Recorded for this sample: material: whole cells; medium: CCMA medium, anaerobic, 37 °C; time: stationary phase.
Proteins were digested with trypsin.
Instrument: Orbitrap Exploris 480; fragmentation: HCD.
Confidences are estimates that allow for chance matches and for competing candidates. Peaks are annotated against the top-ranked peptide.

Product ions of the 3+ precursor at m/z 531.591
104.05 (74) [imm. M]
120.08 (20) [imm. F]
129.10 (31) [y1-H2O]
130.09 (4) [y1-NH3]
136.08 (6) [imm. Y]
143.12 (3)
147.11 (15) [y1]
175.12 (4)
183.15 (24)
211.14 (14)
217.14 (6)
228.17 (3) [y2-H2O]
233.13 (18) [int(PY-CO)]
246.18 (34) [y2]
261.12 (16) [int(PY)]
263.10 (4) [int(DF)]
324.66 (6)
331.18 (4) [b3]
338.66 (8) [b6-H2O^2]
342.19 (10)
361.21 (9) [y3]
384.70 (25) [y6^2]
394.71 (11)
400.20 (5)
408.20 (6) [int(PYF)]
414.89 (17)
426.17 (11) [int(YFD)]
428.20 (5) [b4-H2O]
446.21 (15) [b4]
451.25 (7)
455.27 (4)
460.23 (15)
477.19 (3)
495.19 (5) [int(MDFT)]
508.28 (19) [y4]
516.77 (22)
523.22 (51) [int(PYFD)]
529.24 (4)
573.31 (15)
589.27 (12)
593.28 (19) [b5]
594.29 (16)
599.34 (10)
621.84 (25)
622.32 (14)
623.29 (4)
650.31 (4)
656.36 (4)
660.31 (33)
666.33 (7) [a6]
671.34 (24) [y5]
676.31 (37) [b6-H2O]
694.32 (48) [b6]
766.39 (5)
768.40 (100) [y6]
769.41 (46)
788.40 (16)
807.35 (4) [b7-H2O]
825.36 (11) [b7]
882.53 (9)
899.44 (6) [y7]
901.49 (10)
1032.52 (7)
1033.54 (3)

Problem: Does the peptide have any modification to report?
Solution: No reportable modification.

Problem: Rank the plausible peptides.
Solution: KAMDFTMPYFDVK (0.99)
Likely co-fragmented peptide: KLIDEIGLPIMLKAEGGGGGR, 4+, precursor 531.81. Ions: y1 175.12, y6 460.23, y7 589.27, b5 599.34, y8 660.31, y9 788.40, b8 882.53, y10 901.49